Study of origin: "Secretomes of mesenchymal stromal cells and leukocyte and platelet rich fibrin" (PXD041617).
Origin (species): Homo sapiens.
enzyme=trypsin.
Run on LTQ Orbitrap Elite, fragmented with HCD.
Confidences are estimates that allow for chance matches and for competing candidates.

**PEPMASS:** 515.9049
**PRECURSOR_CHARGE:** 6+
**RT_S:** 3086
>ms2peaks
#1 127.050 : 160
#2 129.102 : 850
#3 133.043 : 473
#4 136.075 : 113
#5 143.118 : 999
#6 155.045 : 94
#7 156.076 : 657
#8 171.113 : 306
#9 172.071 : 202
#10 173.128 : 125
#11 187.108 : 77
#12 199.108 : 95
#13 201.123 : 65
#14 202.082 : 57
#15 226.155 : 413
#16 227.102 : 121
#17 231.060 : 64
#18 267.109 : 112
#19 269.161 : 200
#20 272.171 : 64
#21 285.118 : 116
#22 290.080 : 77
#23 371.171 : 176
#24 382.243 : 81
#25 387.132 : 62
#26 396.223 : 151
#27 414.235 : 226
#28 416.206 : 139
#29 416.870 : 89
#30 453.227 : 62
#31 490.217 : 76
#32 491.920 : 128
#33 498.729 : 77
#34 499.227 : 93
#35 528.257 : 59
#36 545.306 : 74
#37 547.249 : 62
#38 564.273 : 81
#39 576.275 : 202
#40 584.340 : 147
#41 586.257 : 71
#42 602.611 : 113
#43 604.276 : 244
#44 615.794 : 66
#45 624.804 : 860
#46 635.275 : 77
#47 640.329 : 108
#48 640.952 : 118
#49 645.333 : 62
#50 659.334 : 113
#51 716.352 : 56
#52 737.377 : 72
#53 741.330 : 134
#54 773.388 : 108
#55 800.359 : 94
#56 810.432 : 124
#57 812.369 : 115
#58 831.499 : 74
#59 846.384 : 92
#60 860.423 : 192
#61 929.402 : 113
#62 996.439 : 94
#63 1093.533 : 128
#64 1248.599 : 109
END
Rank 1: AVGDKLPEC(cam)EADDGC(cam)PKPPEIAHGYVEH (confidence 0.99)
Backbone bonds with an ion: 16 of 27; Protein match: Haptoglobin (HP, P00738); Location: 78-105; Taxon: Homo sapiens; Observed mass: 3089.386 Da; Order not shown by the fragments: A1-V2, G3-L6, P7-E8, C9-E10, G14-C15, P16-K17, P19-I21, Y25-V26
Peak labels: 133.043 is imm. C(cam); 136.075 is imm. Y; 143.118 is a2; 156.076 is y1; 171.113 is b2; 199.108 is PE-28 internal; 226.155 is PK internal; 227.102 is PE internal; 231.060 is DD internal; 267.109 is y2-18; 285.118 is y2; 290.080 is EC(cam) internal; 371.171 is y6^2; 387.132 is PEC(cam) internal; 414.235 is GDKL internal; 416.870 is y11^3; 491.920 is y13^3; 547.249 is y4; 564.273 is y15^3; 576.275 is y10^2; 584.340 is b6; 586.257 is y5-18; 602.611 is y16^3; 604.276 is y5; 615.794 is y11-18^2; 624.804 is y11^2; 640.952 is y17^3; 645.333 is PPEIAH internal; 737.377 is y13^2; 741.330 is y6; 810.432 is b8; 812.369 is y7; 996.439 is y18^2; 1248.599 is y11